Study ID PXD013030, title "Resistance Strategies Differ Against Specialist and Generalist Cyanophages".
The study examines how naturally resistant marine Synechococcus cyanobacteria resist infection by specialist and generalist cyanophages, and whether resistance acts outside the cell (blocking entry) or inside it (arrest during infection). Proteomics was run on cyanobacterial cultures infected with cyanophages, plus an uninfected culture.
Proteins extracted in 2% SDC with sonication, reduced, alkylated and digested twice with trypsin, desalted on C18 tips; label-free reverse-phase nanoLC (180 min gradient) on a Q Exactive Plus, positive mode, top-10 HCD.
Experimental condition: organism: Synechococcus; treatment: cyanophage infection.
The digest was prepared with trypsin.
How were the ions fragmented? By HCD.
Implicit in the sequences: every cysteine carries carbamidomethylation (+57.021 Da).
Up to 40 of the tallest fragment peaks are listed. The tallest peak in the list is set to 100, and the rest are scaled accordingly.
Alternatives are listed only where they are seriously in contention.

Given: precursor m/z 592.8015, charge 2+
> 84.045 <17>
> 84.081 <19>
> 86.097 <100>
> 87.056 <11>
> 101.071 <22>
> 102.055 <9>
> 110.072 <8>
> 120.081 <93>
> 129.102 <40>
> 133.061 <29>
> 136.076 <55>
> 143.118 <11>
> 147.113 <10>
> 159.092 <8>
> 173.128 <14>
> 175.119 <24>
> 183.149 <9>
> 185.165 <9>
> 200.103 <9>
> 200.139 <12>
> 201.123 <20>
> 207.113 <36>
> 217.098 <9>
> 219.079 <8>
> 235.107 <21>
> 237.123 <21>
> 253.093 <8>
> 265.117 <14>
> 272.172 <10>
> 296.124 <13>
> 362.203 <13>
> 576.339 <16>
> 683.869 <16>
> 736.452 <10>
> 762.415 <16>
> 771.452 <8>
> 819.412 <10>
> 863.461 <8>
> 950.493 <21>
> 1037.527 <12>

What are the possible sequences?
FSSTWTLGTGK
Match confidence: high, 99%

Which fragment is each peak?
86.097 immonium L/I, 120.081 immonium F, 129.102 y1-H2O, 207.113 a2, 950.493 y9, 235.107 b2, 84.081 immonium K-NH3, 762.415 y7, 576.339 y6, 362.203 y4, 1037.527 y10, 147.113 y1, 217.098 b2-H2O, 159.092 immonium W, 863.461 y8

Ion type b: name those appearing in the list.
b2.

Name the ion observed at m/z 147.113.
m/z 147.113 is assigned as y1, that is, the last residue (K), charge 1+.

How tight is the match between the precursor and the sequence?
Taking 592.8009 as the calculated m/z, the error equals +0.9 ppm.